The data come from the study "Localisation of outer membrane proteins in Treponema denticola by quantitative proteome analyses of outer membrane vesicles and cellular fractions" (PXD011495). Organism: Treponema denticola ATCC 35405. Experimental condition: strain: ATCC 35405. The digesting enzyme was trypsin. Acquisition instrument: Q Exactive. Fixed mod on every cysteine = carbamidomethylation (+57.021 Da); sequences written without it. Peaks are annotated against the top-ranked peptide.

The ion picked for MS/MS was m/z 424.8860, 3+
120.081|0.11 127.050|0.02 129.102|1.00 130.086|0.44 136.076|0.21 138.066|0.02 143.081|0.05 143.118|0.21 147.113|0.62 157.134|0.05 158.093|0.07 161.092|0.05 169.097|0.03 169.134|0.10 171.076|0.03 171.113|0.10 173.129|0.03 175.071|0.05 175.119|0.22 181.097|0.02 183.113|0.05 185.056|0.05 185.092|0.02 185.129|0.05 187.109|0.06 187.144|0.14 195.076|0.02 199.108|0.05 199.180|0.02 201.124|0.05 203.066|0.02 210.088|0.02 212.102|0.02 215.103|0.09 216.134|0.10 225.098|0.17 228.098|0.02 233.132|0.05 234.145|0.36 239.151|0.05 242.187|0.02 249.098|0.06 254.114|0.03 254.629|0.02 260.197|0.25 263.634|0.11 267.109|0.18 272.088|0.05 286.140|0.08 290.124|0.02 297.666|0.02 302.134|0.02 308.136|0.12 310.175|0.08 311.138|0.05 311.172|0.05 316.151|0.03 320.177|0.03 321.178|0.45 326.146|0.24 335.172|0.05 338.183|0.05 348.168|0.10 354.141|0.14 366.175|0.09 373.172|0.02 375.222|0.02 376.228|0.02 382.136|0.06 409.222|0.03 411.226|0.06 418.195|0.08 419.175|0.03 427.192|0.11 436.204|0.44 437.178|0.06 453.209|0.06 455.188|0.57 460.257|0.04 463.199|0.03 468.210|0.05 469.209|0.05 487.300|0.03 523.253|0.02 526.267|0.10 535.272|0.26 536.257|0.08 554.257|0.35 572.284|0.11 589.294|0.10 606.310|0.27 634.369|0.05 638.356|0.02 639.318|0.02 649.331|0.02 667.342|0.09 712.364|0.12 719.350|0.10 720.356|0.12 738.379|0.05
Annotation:
129.102	y1-H2O
130.086	y1-NH3
143.118	AV-CO internal
147.113	y1
157.134	LA-CO internal
161.092	y3^2
171.076	b2-H2O
171.113	AV internal
175.071	SS internal
185.056	DS-H2O internal
185.129	LA internal
187.109	VD-CO internal
203.066	DS internal
215.103	VD internal
216.134	y2-H2O
225.098	SH internal
228.098	b4^2
234.145	y2
249.098	HE-H2O internal
267.109	HE internal
286.140	AVD internal
302.134	VDS internal
308.136	b3-H2O
321.178	y3
326.146	b3
348.168	HEV-H2O internal
354.141	SHE internal
366.175	HEV internal
373.172	AVDS internal
418.195	y4-H2O
419.175	y4-NH3
427.192	a4
436.204	y4
437.178	b4-H2O
453.209	SHEV internal
455.188	b4
535.272	y5
554.257	b5
606.310	y6
649.331	b6-H2O
667.342	b6
738.379	b7
Interpretation: TSHEVLAVDSSK 99%
Elemental formula: C53H89N15O21
Source protein: Coenzyme A disulfide reductase, putative (TDE_0153, Q73RD6)
Observed mass: 1271.636 Da